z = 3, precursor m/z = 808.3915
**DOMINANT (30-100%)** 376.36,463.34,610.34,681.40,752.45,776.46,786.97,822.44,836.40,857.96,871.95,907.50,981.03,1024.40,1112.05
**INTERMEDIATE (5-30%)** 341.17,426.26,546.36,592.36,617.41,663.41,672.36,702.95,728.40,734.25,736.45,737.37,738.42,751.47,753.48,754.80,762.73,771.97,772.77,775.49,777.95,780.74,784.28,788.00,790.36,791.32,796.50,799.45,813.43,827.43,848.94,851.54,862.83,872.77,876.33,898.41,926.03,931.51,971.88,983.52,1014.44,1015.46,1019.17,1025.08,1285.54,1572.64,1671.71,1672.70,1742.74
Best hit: VTGEADVEFATHEDAVAAM(ox)SK(tmt) (0.99)
Calculated mass: 2422.1525 Da
Intensity explained: 75%
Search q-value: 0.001
Species: Homo sapiens
Assignments: y4^2+ (341.17) | y1 (376.36) | y6^2+ (426.26) | y2 (463.34) | y3-18 (592.36) | y3 (610.34) | y4-18 (663.41) | b7 (672.36) | y4 (681.40) | y11^2+ (702.95) | b14^2+ (751.47) | y5 (752.45) | y5 M+1 (753.48) | y20^3+ (775.49) | b15-18^2+ (777.95) | b15^2+ (786.97) | b16-18^2+ (827.43) | b16^2+ (836.40) | y6 (851.54) | b17-18^2+ (862.83) | b17^2+ (871.95) | y14^2+ (876.33) | b18-18^2+ (898.41) | b18^2+ (907.50) | y15^2+ (926.03) | b19-18^2+ (971.88) | b19^2+ (981.03) | y16^2+ (983.52) | b20-18^2+ (1015.46) | y17^2+ (1019.17) | b20^2+ (1024.40) | y19^2+ (1112.05) | y10-18 (1285.54) | b15 (1572.64) | b16 (1671.71) | b16 M+1 (1672.70) | b17 (1742.74)

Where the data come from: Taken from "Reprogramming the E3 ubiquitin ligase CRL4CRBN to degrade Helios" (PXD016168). Biological source: Homo sapiens. Experimental condition: run type: fraction series; strain: Jurkat; material: cells; health: T-cell acute lymphoblastic leukemia cell line; time: 4 hours; tmt channels: vehicle (DMSO) x3, ALV1 1 µM, ALV2 1 µM; fraction: 6. The proteins were cleaved with trypsin. Setup: Orbitrap Fusion Lumos, CID. Fragment m/z values are accurate only to about 0.5.